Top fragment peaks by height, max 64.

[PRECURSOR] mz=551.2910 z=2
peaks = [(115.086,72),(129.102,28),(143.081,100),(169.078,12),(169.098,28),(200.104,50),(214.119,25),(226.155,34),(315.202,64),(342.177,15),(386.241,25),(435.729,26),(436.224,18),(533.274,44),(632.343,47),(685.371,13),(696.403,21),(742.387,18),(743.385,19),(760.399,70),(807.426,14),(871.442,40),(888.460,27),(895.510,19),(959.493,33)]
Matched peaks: [(315.20, "y3"), (386.24, "y4"), (533.27, "y5"), (632.34, "y6"), (760.40, "y7"), (888.46, "y8"), (959.49, "y9"), (143.08, "b2"), (214.12, "b3"), (342.18, "b4"), (696.40, "y7-CH4SO"), (871.44, "y8-NH3"), (436.22, "y8-NH3^2"), (115.09, "a2"), (169.10, "internal-AP"), (200.10, "internal-AQ"), (226.16, "internal-PK")]
Peptide candidates:
  AAAQQVM[Oxidation]APKA: very high, 99%
Mods: oxidation on M7
Molecular formula: C46H80N14O15S
Calculated mass: 1100.5648 Da
Error: +2.4 ppm
Intensity explained: 83%
Cleavages seen: 7 of 10
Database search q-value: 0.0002
Protein match: Uncharacterized protein (RvY_05747-1, A0A1D1UZ42)
Location: 157-167
Species: Ramazzottius varieornatus
Residues whose order the peaks leave open: P9-A11

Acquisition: Species in the dataset: Ramazzottius varieornatus and Hypsibius exemplaris. Sample conditions: material: storage cells; treatment: starved 48 h. The sample was digested using trypsin. Which instrument and fragmentation? Orbitrap Exploris 480 and HCD.